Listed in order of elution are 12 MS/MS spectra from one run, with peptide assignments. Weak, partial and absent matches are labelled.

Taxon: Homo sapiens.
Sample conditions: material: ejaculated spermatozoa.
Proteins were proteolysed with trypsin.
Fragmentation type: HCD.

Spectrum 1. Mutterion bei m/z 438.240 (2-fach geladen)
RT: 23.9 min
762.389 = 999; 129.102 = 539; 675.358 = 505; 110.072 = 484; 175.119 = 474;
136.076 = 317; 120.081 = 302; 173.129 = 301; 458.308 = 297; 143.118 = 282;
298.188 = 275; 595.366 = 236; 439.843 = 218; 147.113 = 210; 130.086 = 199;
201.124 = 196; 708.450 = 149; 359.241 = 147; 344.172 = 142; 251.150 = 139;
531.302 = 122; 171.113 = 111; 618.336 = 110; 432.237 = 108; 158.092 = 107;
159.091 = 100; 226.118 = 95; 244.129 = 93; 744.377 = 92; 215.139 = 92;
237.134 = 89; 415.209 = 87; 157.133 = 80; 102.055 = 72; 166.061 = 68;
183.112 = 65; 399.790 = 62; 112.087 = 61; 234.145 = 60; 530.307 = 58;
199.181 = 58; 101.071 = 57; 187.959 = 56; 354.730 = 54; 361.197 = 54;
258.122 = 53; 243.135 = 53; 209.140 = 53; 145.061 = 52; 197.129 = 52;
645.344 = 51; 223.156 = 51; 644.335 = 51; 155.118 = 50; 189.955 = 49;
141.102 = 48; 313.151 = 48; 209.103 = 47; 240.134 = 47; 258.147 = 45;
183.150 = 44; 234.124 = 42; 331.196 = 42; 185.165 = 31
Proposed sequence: ISGSVAWR (99%)
Share of listed intensity explained: 41%
Peak identities: y1+ 175.119, y2+ 361.197, y3+ 432.237, y4+ 531.302, y5+ 618.336, y6+ 675.358, y7+ 762.389, b2+ 201.124, b3+ 258.147, y1-NH3+ 158.092, y2-NH3+ 344.172, y3-NH3+ 415.209, y7-H2O+ 744.377, b2-H2O+ 183.112, b3-H2O+ 240.134, a2+ 173.129, int GSV-H2O 226.118, int GSV 244.129, Imm-R-NH3 112.087, Imm-W 159.091

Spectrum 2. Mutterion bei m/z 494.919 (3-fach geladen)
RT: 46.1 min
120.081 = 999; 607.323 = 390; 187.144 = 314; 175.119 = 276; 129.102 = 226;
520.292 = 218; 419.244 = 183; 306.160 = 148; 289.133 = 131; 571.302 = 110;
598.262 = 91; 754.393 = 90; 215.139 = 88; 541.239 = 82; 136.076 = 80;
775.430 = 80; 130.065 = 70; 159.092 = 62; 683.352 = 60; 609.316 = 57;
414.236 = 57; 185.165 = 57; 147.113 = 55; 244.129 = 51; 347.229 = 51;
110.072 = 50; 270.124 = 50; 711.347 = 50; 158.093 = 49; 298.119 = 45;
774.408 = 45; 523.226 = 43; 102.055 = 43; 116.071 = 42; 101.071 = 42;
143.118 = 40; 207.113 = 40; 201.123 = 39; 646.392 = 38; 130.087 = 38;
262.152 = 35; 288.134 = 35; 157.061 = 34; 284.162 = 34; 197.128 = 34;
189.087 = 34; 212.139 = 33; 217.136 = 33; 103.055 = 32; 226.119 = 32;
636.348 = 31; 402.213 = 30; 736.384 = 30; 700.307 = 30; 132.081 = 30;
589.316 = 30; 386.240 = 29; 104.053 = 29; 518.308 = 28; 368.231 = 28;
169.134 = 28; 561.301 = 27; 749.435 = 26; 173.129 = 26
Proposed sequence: EWKDGLFSTIMR (99%)
Share of listed intensity explained: 66%
Peak identities: y1+ 175.119, y2+ 306.160, y3+ 419.244, y4+ 520.292, y5+ 607.323, y6+ 754.393, y1-NH3+ 158.093, y2-NH3+ 289.133, y3-NH3+ 402.213, y5-H2O+ 589.316, y6-H2O+ 736.384, b2-H2O+ 298.119, b4-H2O+ 541.239, b5-H2O+ 598.262, b6-H2O+ 711.347, a1+ 102.055, a2+ 288.134, int TI-CO 187.144, int ST 189.087, int TI-H2O 197.128, int TI 215.139, int KD 244.129, int KDGL 414.236, Imm-M 104.053, Imm-F 120.081, Imm-W 159.092

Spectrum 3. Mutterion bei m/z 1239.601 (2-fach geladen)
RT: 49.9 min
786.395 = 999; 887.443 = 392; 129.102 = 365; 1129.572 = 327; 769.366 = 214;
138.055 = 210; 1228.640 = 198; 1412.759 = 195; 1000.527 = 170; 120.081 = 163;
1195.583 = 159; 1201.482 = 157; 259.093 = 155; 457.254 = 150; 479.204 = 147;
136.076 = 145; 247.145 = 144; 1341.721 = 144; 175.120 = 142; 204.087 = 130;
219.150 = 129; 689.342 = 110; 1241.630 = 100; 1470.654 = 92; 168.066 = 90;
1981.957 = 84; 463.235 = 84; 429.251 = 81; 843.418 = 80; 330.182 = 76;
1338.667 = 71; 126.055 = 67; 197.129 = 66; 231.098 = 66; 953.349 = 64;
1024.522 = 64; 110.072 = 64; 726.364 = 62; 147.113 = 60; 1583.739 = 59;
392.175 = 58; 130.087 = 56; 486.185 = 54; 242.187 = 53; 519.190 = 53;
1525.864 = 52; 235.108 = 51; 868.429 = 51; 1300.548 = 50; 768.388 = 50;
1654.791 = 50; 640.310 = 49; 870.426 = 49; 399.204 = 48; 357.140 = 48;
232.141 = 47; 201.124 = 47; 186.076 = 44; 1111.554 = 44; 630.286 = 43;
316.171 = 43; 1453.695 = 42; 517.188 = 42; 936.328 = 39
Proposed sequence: YN[+0.9840]SATEGNDIALVEITPPISC[+57.0215]GR (75%); else YNSATEGN[+0.9840]DIALVEITPPISC[+57.0215]GR (20%)
Peak identities (best match): y1+ 175.120, y2+ 232.141, y3+ 392.175, y4+ 479.204, y6+ 689.342, y7+ 786.395, y8+ 887.443, y9+ 1000.527, y10+ 1129.572, y11+ 1228.640, y12+ 1341.721, y13+ 1412.759, b9+ 953.349, y7-H2O+ 768.388, y7-NH3+ 769.366, y10-H2O+ 1111.554, b9-NH3+ 936.328, int IS 201.124, int TE 231.098, Imm-Y 136.076

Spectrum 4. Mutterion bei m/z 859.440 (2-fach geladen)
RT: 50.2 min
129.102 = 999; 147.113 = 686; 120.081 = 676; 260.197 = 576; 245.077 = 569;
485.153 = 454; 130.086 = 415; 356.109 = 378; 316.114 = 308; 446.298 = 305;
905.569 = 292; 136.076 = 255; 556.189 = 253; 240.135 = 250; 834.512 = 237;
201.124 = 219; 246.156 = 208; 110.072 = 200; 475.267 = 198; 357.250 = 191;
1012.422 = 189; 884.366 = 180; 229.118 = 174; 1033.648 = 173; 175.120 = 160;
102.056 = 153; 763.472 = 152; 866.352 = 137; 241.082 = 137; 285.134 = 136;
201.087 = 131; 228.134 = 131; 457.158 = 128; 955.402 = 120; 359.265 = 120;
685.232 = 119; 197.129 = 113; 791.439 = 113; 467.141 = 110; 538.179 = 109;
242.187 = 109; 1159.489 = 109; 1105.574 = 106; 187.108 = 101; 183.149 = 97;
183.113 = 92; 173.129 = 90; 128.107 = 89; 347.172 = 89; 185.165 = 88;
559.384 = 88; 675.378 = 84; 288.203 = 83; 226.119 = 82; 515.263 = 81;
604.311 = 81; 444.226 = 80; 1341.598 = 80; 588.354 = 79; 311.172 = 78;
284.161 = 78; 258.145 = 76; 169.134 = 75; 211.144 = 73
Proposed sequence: [-17.0265]-QEDEAEKAAGFISVLK (99%)
Share of listed intensity explained: 73%
Peak identities: y1+ 147.113, y2+ 260.197, y3+ 359.265, y4+ 446.298, y5+ 559.384, y7+ 763.472, y8+ 834.512, y10+ 1033.648, b2+ 241.082, b3+ 356.109, b4+ 485.153, b5+ 556.189, b6+ 685.232, b8+ 884.366, b9+ 955.402, b10+ 1012.422, b11+ 1159.489, y1-H2O+ 129.102, y1-NH3+ 130.086, y2-H2O+ 242.187, b4-H2O+ 467.141, b5-H2O+ 538.179, b8-H2O+ 866.352, b13-H2O+ 1341.598, a4+ 457.158, int IS-CO 173.129, int IS-H2O 183.113, int SV 187.108, int EA 201.087, int IS 201.124, int EK-H2O 240.135, int ED 245.077, int EK 258.145, int DEA 316.114, int AAGF 347.172, Imm-E 102.056, Imm-F 120.081

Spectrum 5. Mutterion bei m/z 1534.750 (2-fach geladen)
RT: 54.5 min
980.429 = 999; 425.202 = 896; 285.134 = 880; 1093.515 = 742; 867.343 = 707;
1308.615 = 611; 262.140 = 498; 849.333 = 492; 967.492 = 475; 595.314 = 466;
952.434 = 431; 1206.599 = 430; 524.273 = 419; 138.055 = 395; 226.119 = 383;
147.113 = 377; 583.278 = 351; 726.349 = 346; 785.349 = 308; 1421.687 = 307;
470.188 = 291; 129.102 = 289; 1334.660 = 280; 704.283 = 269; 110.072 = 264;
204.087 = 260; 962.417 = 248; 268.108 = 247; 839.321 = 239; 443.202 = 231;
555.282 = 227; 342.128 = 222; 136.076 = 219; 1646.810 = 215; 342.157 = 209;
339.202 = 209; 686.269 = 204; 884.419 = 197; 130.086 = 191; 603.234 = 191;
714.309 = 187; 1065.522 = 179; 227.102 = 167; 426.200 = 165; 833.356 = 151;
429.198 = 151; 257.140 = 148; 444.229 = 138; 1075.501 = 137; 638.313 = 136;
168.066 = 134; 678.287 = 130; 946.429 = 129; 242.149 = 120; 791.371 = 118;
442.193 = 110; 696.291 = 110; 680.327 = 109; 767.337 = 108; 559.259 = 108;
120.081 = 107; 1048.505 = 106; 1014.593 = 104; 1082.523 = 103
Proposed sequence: FHGTC[+57.0215]TYILLQSPQLPEDGALMAVYDK isolated at M+1 (90%)
Share of listed intensity explained: 77%
Peak identities: y1+ 147.113, y2+ 262.140, y3+ 425.202, y4+ 524.273, y5+ 595.314, y6+ 726.349, y9+ 967.492, y10+ 1082.523, y12+ 1308.615, b2+ 285.134, b3+ 342.157, b4+ 443.202, b5+ 603.234, b6+ 704.283, b7+ 867.343, b8+ 980.429, b9+ 1093.515, b10+ 1206.599, b11+ 1334.660, b12+ 1421.687, b14+ 1646.810, y1-H2O+ 129.102, y1-NH3+ 130.086, b6-H2O+ 686.269, b7-H2O+ 849.333, b8-H2O+ 962.417, b9-H2O+ 1075.501, a2+ 257.140, a8+ 952.434, a9+ 1065.522, int PQ 226.119, int PE 227.102, int LQ 242.149, int PQL 339.202, int PED 342.128, int PEDGA 470.188, int PQLPED 680.327, Imm-H 110.072, Imm-F 120.081, Imm-Y 136.076

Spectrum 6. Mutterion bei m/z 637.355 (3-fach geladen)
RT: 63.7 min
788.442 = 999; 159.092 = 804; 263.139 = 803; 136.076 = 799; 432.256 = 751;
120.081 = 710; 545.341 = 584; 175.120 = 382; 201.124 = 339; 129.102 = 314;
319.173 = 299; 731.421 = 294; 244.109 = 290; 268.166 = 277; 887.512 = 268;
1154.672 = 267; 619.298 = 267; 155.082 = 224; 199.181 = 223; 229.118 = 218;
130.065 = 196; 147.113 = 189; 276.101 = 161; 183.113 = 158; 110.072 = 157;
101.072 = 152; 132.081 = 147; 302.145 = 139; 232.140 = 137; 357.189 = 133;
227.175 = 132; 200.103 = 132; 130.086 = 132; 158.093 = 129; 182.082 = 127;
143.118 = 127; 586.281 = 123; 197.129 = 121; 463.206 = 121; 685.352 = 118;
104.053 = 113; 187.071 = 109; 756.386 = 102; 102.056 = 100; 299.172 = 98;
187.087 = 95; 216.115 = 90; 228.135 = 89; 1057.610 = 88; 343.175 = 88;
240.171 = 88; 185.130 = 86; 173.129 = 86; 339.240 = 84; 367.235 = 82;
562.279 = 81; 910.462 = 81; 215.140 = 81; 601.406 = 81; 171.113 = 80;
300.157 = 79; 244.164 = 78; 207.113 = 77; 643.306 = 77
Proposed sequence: LN[+0.9840]ASAQVAPGLVGWLISGR (70%); else LNASAQ[+0.9840]VAPGLVGWLISGR (25%)
Peak identities (best match): y1+ 175.120, y2+ 232.140, y3+ 319.173, y4+ 432.256, y5+ 545.341, y6+ 731.421, y7+ 788.442, y8+ 887.512, y10+ 1057.610, y11+ 1154.672, b2+ 229.118, b3+ 300.157, b6+ 586.281, b7+ 685.352, b8+ 756.386, b10+ 910.462, y1-NH3+ 158.093, y3-NH3+ 302.145, a2+ 201.124, int VA-CO 143.118, int PG 155.082, int VA 171.113, int N[+0.9840]A 187.071, int LI-CO 199.181, int AQ 200.103, int GW-CO 216.115, int LI 227.175, int QV 228.135, int GW 244.109, int VAP 268.166, int AQV 299.172, int VGW 343.175, int PGLV 367.235, Imm-Q 101.072, Imm-W 159.092

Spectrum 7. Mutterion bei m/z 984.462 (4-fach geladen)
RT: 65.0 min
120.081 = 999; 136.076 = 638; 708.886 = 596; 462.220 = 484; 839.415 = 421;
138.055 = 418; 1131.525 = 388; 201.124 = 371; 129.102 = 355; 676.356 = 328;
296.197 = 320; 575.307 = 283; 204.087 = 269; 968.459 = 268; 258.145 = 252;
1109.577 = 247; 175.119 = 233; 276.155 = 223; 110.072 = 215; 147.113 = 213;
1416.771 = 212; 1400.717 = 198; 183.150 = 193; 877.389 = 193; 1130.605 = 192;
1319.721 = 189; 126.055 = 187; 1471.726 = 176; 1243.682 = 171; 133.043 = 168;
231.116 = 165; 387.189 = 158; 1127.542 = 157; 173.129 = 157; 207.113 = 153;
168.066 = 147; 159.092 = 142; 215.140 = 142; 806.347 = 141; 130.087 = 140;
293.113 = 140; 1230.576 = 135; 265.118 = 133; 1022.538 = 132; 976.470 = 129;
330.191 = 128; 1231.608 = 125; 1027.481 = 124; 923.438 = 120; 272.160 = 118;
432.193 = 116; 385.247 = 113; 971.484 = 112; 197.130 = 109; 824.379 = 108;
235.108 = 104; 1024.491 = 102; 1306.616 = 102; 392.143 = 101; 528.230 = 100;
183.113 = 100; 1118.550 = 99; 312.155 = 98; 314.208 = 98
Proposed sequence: LSLAC[+57.0215]GGM[+15.9949]AVNSFEDLTVDC[+57.0215]LGHAGLVYEYTLGEEK (99%)
Share of listed intensity explained: 67%
Peak identities: y1+ 147.113, y2+ 276.155, y4+ 462.220, y5+ 575.307, y6+ 676.356, y7+ 839.415, y8+ 968.459, y9+ 1131.525, y10+ 1230.576, y12+ 1400.717, y13+ 1471.726, y18++ 1027.481, y20++ 1127.542, b2+ 201.124, b3+ 314.208, b4+ 385.247, b8+ 806.347, b9+ 877.389, b10+ 976.470, y1-H2O+ 129.102, y1-NH3+ 130.087, y2-H2O+ 258.145, y3-H2O+ 387.189, y20-H2O++ 1118.550, b2-H2O+ 183.113, b3-H2O+ 296.197, a2+ 173.129, int LT-H2O 197.130, int SF-CO 207.113, int LT 215.140, int SF 235.108, int YT 265.118, int SLA 272.160, int YE 293.113, int FED 392.143, int SLAC[+57.0215] 432.193, Imm-H 110.072, Imm-F 120.081, Imm-C(cam) 133.043, Imm-Y 136.076

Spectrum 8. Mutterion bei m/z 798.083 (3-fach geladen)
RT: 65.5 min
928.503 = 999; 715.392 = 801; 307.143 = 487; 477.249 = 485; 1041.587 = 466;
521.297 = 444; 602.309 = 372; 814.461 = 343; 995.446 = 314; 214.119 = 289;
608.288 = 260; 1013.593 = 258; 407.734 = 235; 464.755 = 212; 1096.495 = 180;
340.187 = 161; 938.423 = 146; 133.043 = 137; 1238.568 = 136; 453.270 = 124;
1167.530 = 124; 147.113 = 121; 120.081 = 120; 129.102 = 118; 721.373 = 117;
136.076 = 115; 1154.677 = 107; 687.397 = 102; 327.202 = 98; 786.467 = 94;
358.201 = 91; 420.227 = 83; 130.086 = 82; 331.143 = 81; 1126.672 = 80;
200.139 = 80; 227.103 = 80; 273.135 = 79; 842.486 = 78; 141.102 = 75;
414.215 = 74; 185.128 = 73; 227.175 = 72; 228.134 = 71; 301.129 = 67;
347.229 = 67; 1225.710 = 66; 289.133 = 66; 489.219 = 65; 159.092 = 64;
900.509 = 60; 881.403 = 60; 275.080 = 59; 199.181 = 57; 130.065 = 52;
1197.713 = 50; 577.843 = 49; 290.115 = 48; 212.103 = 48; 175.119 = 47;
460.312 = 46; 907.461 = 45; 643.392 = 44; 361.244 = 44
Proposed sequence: RNSMLIVNLLAATGGC[+57.0215]LMGLC[+57.0215]K (99%)
Share of listed intensity explained: 86%
Peak identities: y1+ 147.113, y2+ 307.143, y3+ 420.227, y4+ 477.249, y5+ 608.288, y6+ 721.373, y7+ 881.403, y8+ 938.423, y9+ 995.446, y10+ 1096.495, y11+ 1167.530, y12+ 1238.568, b4+ 489.219, b5+ 602.309, b6+ 715.392, b6++ 358.201, b7+ 814.461, b7++ 407.734, b8+ 928.503, b8++ 464.755, b9+ 1041.587, b9++ 521.297, b10+ 1154.677, b10++ 577.843, b11+ 1225.710, y1-H2O+ 129.102, y1-NH3+ 130.086, y2-H2O+ 289.133, y2-NH3+ 290.115, a6+ 687.397, a7+ 786.467, a8+ 900.509, a9+ 1013.593, a10+ 1126.672, a11+ 1197.713, int LA 185.128, int LI-CO 199.181, int NL-CO 200.139, int VN 214.119, int LI 227.175, int NL 228.134, int GGC[+57.0215] 275.080, int IVN 327.202, int GC[+57.0215]L 331.143, Imm-C(cam) 133.043

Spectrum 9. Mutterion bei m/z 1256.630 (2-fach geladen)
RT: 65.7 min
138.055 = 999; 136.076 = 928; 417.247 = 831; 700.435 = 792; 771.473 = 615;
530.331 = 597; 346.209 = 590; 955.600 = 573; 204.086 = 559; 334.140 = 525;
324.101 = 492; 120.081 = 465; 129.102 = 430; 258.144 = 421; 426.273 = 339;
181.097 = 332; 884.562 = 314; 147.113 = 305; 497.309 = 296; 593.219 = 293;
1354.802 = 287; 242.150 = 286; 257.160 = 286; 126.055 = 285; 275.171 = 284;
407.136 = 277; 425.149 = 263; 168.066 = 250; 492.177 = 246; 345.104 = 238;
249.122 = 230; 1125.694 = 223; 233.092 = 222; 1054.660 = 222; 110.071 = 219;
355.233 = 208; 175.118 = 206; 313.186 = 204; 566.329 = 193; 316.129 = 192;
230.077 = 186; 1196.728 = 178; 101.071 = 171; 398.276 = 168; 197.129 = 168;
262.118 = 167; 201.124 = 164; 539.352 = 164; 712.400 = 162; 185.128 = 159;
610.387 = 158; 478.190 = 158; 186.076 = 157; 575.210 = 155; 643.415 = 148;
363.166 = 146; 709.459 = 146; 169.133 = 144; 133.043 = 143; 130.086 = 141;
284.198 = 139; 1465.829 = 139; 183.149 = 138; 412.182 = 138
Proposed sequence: YC[+57.0215]TFNDDIQGTAAVALAGLLAAQK isolated at M+1 (75%); else YC[+57.0215]TFN[+0.9840]DDIQGTAAVALAGLLAAQK (10%); else YC[+57.0215]TFNDDIQ[+0.9840]GTAAVALAGLLAAQK (5%)
Peak identities (best match): y1+ 147.113, y2+ 275.171, y3+ 346.209, y4+ 417.247, y5+ 530.331, y6+ 643.415, y7+ 700.435, y8+ 771.473, y9+ 884.562, y10+ 955.600, y11+ 1054.660, y12+ 1125.694, y13+ 1196.728, y15+ 1354.802, b2+ 324.101, b3+ 425.149, y1-H2O+ 129.102, y1-NH3+ 130.086, y2-H2O+ 257.160, y2-NH3+ 258.144, y16-NH3+ 1465.829, b3-H2O+ 407.136, int AL 185.128, int ND 230.077, int IQ 242.150, int TF 249.122, int FN 262.118, int VAL 284.198, int AAVA 313.186, int NDD 345.104, int AVAL 355.233, int TFN 363.166, int TFND 478.190, Imm-Q 101.071, Imm-F 120.081, Imm-C(cam) 133.043, Imm-Y 136.076

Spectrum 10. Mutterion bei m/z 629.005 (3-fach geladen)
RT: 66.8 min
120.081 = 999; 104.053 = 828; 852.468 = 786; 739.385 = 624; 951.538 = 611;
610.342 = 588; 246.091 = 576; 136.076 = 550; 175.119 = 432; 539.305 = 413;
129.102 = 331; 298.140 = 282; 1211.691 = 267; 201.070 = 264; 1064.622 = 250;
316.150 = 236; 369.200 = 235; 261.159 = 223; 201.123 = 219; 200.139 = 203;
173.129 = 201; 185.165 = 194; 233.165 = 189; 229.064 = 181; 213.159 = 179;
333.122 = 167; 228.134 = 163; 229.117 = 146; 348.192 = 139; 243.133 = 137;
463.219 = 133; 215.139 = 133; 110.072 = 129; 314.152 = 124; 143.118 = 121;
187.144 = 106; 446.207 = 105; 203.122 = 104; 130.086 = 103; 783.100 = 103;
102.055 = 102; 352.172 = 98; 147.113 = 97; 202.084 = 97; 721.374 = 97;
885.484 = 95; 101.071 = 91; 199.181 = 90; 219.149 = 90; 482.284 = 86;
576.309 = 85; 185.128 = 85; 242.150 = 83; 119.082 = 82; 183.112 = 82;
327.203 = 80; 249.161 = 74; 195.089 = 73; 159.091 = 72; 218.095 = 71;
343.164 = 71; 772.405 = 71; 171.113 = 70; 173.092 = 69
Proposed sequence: MNIDSIFIVLEAGIGHR (99%)
Share of listed intensity explained: 77%
Peak identities: y1+ 175.119, y3+ 369.200, y4+ 482.284, y5+ 539.305, y6+ 610.342, y7+ 739.385, y8+ 852.468, y9+ 951.538, y10+ 1064.622, y11+ 1211.691, b2+ 246.091, y3-NH3+ 352.172, y7-H2O+ 721.374, b2-NH3+ 229.064, a2+ 218.095, int GI-CO 143.118, int GI 171.113, int SI-CO 173.129, int SI-H2O 183.112, int IV-CO 185.165, int GH 195.089, int NI-CO 200.139, int SI 201.123, int IV 213.159, int LE-CO 215.139, int NI 228.134, int ID 229.117, int IF-CO 233.165, int AGI 242.150, int LE 243.133, int IF 261.159, int IDS-H2O 298.140, int IDS 316.150, int NID 343.164, int SIF 348.192, int DSIF 463.219, Imm-E 102.055, Imm-M 104.053, Imm-H 110.072, Imm-F 120.081

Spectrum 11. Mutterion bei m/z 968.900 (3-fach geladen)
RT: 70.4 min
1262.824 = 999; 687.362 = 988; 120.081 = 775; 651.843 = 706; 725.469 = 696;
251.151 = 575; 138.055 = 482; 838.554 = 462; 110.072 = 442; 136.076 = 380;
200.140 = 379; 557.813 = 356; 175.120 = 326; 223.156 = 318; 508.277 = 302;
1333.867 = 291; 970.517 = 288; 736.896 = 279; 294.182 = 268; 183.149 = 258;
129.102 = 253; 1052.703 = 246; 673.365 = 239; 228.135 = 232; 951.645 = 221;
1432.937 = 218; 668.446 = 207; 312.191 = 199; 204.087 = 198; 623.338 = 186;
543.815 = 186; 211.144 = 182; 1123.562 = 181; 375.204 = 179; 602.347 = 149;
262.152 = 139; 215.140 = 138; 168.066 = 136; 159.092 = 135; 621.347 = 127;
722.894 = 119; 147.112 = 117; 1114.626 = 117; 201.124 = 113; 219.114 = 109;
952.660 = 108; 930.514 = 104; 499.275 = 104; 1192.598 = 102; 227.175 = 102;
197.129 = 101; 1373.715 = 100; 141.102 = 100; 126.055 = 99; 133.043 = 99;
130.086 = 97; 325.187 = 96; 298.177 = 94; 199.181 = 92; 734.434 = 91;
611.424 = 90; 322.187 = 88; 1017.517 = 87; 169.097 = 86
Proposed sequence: HLAWLLHSGVMGAVVAPLTILGGPLLIR (90%)
Share of listed intensity explained: 65%
Peak identities: y1+ 175.120, y5+ 611.424, y6+ 668.446, y7+ 725.469, y8+ 838.554, y9+ 951.645, y12+ 1262.824, y13+ 1333.867, y14+ 1432.937, b2+ 251.151, b3+ 322.187, b5+ 621.347, b6+ 734.434, b9++ 508.277, b10+ 1114.626, b10++ 557.813, b11++ 623.338, b12++ 651.843, b13+ 1373.715, b13++ 687.362, b14++ 736.896, b9-H2O++ 499.275, a2+ 223.156, int AP-CO 141.102, int AP 169.097, int PL-CO 183.149, int LT-H2O 197.129, int LL-CO 199.181, int PL 211.144, int LT 215.140, int LL 227.175, int GAV 228.135, int PLT-H2O 294.182, int PLT 312.191, int LGGP 325.187, Imm-H 110.072, Imm-W 159.092

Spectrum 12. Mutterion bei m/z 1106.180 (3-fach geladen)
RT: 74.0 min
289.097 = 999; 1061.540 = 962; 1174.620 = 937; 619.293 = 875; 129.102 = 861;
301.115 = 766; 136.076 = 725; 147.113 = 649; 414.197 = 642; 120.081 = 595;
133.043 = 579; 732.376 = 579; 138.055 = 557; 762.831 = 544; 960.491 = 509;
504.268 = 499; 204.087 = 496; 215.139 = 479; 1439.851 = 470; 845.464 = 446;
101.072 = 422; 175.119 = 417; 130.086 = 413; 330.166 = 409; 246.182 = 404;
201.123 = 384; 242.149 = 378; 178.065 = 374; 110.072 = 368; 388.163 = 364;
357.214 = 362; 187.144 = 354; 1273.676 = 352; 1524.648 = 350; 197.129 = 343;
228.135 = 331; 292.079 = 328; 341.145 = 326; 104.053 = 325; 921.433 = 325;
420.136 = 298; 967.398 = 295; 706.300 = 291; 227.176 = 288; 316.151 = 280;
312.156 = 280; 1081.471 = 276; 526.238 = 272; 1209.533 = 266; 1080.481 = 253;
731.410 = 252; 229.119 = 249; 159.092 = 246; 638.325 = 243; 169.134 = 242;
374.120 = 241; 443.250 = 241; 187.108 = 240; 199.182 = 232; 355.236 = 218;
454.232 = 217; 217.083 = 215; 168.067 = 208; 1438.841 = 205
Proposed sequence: ITNDC[+57.0215]PEHLESIDVMC[+57.0215]Q[+0.9840]VLTDLIDEEVK (80%); else ITNDC[+57.0215]PEHLESIDVMC[+57.0215]QVLTDLIDEEVK isolated at M+1 (15%)
Peak identities (best match): y1+ 147.113, y2+ 246.182, y4+ 504.268, y5+ 619.293, y6+ 732.376, y7+ 845.464, y8+ 960.491, y9+ 1061.540, y10+ 1174.620, y11+ 1273.676, b2+ 215.139, b8+ 967.398, b9+ 1080.481, b10+ 1209.533, b13++ 762.831, y1-H2O+ 129.102, y1-NH3+ 130.086, y3-H2O+ 357.214, b2-H2O+ 197.129, b3-NH3+ 312.156, a2+ 187.144, int LI-CO 199.182, int SI 201.123, int ES 217.083, int LI 227.176, int ID 229.119, int MC[+57.0215] 292.079, int SID 316.151, int LES 330.166, int DEE 374.120, int LESI 443.250, Imm-M 104.053, Imm-H 110.072, Imm-C(cam) 133.043